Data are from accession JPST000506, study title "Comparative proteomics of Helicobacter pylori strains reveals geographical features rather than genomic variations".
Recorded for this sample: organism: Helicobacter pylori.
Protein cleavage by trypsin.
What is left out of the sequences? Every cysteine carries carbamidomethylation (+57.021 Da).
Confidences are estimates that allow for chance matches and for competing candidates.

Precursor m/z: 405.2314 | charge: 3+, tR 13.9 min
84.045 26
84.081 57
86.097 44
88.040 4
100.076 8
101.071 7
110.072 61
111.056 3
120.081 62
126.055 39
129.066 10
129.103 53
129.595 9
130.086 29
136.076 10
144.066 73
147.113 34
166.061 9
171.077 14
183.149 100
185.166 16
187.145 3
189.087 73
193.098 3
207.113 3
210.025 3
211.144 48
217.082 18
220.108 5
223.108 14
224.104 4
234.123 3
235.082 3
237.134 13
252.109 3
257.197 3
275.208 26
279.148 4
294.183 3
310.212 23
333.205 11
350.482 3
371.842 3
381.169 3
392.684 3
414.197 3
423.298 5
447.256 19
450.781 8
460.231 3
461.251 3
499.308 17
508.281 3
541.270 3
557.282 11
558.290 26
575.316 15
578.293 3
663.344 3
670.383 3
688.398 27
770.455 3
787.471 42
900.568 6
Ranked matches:
* DTPIVLQGDKK	99%
Matched intensity: 51% | Backbone bonds with an ion: 8 of 10 | Source protein: Putative biopolymer transport protein ExbD-like 2 (HP_1446, P64101) | Location: 90-100 | Taxon: Helicobacter pylori | Measured neutral mass: 1212.672 Da | Order not fixed by the main ion series: D1-T2, G8-D9
Fragment ions:
189.09: a_2+
84.08: immonium K-NH3
129.10: y_1-H2O+
86.10: immonium L/I
787.47: y_7+
147.11: y_1+
130.09: y_1-NH3+
688.40: y_6+
275.21: y_2+
558.29: y_5-NH3+
84.05: immonium Q-NH3
310.21: PIV internal
447.26: y_4+
217.08: b_2+
499.31: y_9++
575.32: y_5+
333.21: y_9+++
129.60: y_2-NH3++
450.78: y_8++
101.07: immonium Q
423.30: PIVL internal
88.04: a_1+
414.20: LQGD internal
508.28: b_5-H2O+
257.20: y_2-H2O+
670.38: y_6-H2O+